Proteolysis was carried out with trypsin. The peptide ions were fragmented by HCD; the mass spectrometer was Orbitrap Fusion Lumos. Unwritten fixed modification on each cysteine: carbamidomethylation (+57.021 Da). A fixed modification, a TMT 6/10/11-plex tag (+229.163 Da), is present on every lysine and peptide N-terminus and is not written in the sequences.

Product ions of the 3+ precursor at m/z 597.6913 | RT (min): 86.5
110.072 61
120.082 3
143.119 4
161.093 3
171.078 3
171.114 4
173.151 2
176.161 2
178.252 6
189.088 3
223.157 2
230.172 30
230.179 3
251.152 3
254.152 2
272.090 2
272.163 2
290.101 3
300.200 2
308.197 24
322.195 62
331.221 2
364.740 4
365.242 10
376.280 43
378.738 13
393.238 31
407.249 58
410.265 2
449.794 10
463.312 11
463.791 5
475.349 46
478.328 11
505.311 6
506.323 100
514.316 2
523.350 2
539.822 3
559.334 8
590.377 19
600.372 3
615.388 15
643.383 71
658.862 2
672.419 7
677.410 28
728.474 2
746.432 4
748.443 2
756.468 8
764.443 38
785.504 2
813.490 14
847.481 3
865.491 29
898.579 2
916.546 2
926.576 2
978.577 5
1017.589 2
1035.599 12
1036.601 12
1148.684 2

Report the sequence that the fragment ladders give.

Charge 3+ and m/z 597.6913 put the neutral mass of the precursor at 1790.052 Da.

y ions: C-terminus first, starting mass water plus a proton (19.018):
y1 376.280: +357.262 = K(+229.16)
y2 475.349: +99.069 = V
y3 590.377: +115.028 = D
y4 677.410: +87.033 = S
y5 764.443: +87.033 = S
y6 865.491: +101.048 = T
y7 978.577: +113.086 = L/I
y8 1035.599: +57.022 = G
y9 1148.684: +113.085 = L/I
How far from the last y ion to MH+? 642.38 = a gap, not read here

For the b series, read from the N-terminus and start from a proton (1.007):
b1 393.238: +392.231 = Y with the terminal +229.16
b2 506.323: +113.085 = L/I
b3 643.383: +137.060 = H
b4 756.468: +113.085 = L/I
b5 813.490: +57.022 = G
b6 926.576: +113.086 = L/I

The matched sequence, YLHLGLTSSDVK, has a theoretical mass of 1790.034 Da. The masses do not tell L from I, so that choice is not read from the ladders.

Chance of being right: 0.99
Peaks accounted for:
- b2, 506.323
- b3, 643.383
- b3²⁺, 322.195
- immonium H, 110.072
- b5²⁺, 407.249
- y2, 475.349
- y1, 376.280
- y5, 764.443
- b1, 393.238
- tag ion, 230.172
- y6, 865.491
- y4, 677.410
- y3, 590.377
- a3, 615.388
- b5, 813.490
- b4²⁺, 378.738
- y8 M+1, 1036.601
- y8, 1035.599
- a2, 478.328
- a1, 365.242
- b4, 756.468
- b7-H2O²⁺, 505.311
- b6²⁺, 463.791
- y7, 978.577
- internal LG, 171.114
- y5-H2O, 746.432
- internal LG-CO, 143.119
- internal TS-CO, 161.093
- internal TS-H2O, 171.078
- internal LH, 251.152
- y6-H2O, 847.481
- internal SSD, 290.101
- internal TS, 189.088
- a6, 898.579
- internal GLT, 272.163
- b6, 926.576
- y9, 1148.684
- b10²⁺, 658.862
- internal GLT-H2O, 254.152
- y8-H2O, 1017.589
- internal LH-CO, 223.157
- a4, 728.474
- internal SSD-H2O, 272.090
- b7²⁺, 514.316